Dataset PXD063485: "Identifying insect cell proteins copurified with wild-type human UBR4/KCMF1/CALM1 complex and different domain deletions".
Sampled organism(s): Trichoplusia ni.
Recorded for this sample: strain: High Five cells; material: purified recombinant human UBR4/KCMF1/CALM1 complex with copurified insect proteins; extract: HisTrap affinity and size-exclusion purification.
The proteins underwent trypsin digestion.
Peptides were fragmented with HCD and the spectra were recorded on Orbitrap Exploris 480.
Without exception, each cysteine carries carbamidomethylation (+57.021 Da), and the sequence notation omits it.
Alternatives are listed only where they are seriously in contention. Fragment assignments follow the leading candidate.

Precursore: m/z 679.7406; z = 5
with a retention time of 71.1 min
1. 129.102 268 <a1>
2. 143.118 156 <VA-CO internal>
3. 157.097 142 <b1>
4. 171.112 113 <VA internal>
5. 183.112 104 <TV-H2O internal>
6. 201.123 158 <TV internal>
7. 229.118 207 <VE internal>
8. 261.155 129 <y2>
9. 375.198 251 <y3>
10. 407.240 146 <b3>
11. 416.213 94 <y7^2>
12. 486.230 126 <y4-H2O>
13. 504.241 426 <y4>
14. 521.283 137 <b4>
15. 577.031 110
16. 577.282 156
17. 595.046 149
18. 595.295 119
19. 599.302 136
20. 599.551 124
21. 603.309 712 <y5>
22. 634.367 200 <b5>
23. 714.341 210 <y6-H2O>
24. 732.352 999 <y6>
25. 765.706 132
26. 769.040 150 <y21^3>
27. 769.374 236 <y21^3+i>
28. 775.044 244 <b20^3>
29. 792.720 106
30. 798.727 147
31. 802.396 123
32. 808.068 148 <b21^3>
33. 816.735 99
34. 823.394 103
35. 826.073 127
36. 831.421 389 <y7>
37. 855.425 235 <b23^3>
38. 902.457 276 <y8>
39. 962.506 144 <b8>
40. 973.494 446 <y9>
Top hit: [Carbamyl]-LIHNLVNDQHTNSDHKPTNTVAAVEVENNK 0.90
PTMs: carbamylation on the N-terminus
Precursor error: +0.1 ppm
Precursor neutral mass: 3393.667 Da